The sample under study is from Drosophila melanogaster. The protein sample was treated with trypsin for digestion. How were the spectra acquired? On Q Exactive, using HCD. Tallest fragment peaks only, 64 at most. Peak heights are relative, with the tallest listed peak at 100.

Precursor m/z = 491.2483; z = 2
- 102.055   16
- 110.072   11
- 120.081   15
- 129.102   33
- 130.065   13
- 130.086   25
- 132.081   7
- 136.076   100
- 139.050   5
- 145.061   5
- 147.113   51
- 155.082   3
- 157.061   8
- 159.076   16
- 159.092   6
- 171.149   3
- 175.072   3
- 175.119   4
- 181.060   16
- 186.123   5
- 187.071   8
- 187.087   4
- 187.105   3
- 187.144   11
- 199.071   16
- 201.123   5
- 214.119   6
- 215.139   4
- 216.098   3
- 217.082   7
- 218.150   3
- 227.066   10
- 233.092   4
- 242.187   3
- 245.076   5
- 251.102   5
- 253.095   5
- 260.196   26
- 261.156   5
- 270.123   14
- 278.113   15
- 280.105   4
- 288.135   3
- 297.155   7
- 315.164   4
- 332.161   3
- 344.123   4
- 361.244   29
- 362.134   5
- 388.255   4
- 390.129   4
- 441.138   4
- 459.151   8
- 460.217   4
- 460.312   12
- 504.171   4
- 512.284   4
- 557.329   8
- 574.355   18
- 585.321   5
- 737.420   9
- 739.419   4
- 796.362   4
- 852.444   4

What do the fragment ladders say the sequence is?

For the precursor at m/z 491.2483 in charge state 2+, the neutral mass is 980.482 Da.

y series, C-terminal end first, starting from the mass of water plus a proton (19.018):
y1 147.113: +128.095 = K
y2 260.196: +113.083 = L/I
y3 361.244: +101.048 = T
y4 460.312: +99.068 = V
y5 574.355: +114.043 = N
y6 737.420: +163.065 = Y
y7 852.444: +115.024 = D
Last y -> MH+ (whole peptide): 129.05 = E

The peptide assignment is EDYNVTIK, for which the calculated mass is 980.481 Da. The ladders do not distinguish L from I.

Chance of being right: 99%
Matched peaks:
102.055  a1
129.102  y1-H2O
130.086  y1-NH3
136.076  imm Y
147.113  y1
186.123  int NV-CO
187.144  int TI-CO
201.123  int VT
214.119  int NV
215.139  int TI
217.082  a2
227.066  b2-H2O
242.187  y2-H2O
245.076  b2
260.196  y2
278.113  int YN
297.155  int NVT-H2O
315.164  int NVT
361.244  y3
390.129  b3-H2O
460.312  y4
504.171  b4-H2O
557.329  y5-NH3
574.355  y5
737.420  y6
852.444  y7